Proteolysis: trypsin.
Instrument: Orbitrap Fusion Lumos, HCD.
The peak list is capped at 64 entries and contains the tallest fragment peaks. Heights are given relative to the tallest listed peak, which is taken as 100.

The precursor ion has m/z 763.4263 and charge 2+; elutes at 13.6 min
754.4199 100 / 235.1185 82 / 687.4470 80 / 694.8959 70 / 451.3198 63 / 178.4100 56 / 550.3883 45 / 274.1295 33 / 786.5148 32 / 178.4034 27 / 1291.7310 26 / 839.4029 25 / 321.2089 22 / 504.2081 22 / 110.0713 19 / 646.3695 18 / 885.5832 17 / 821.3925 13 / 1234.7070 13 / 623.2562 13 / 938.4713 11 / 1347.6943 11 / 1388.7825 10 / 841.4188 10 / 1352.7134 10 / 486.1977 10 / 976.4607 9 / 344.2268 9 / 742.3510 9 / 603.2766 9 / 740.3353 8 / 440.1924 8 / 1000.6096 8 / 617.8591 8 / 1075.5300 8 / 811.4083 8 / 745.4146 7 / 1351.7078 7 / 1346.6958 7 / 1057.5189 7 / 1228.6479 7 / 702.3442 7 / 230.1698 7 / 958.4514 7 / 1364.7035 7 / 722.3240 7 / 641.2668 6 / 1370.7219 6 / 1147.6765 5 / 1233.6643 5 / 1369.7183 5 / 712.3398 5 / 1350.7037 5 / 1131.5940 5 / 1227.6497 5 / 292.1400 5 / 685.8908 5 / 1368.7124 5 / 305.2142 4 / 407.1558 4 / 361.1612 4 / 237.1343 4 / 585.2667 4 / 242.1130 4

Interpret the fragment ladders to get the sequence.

The precursor ion (m/z 763.4263, charge 2+) has a neutral mass of 1524.838 Da.

y series, C-terminal end first, starting from the mass of water plus a proton (19.018):
y1 451.3198: +432.3020 = K(+304.21)
y2 550.3883: +99.0685 = V
y3 687.4470: +137.0587 = H
y4 786.5148: +99.0678 = V
y5 885.5832: +99.0684 = V
y6 1000.6096: +115.0264 = D
y7 1147.6765: +147.0669 = F
y8 1234.7070: +87.0305 = S
y9 1291.7310: +57.0240 = G
y10 1388.7825: +97.0515 = P
MH+ exceeds the last y ion by 137.06, corresponding to H

b ions, from the N-terminus, starting at a proton (1.007):
b2 235.1185: +234.1112 = possibly A + Y, or F + S, or H + P
b3 292.1400: +57.0215 = G
b ion 641.2668: +349.1268 = possibly W + Y
b ion 740.3353: +99.0685 = V
b ion 839.4029: +99.0676 = V
b ion 976.4607: +137.0578 = H
b ion 1075.5300: +99.0693 = V
(MH+ - H2O) less the final b ion: 432.30 = K(+304.21)

HPGSFDVVHVK(tmtpro) matches; calculated mass 1524.837 Da.

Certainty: secure, 99%
Identified fragments: y_1 +K(tmtpro) at 451.32; y_2 +V at 550.39; y_3 +H at 687.45; y_4 +V at 786.51; y_5 +V at 885.58; y_6 +D at 1000.61; y_7 +F at 1147.68; y_8 +S at 1234.71; y_8++ at 617.86; y_9 +G at 1291.73; y_9++ at 646.37; y_10 +P at 1388.78; y_10++ at 694.90; b_2 +HP at 235.12; b_3 +G at 292.14; b_6 +SFD at 641.27; b_7 +V at 740.34; b_8 +V at 839.40; b_9 +H at 976.46; b_10 +V at 1075.53; y_10-H2O++ at 685.89; b_3-H2O at 274.13; b_4-H2O at 361.16; b_6-H2O at 623.26; b_7-H2O at 722.32; b_8-H2O at 821.39; b_9-H2O at 958.45; b_10-H2O at 1057.52; a_7 at 712.34; a_8 at 811.41; parent-H2O++ at 754.42; internal-VH at 237.13; internal-PGS at 242.11; internal-GSFD at 407.16; internal-PGSFD at 504.21; internal-PGSFDV at 603.28; H immonium at 110.07; tag ion at 305.21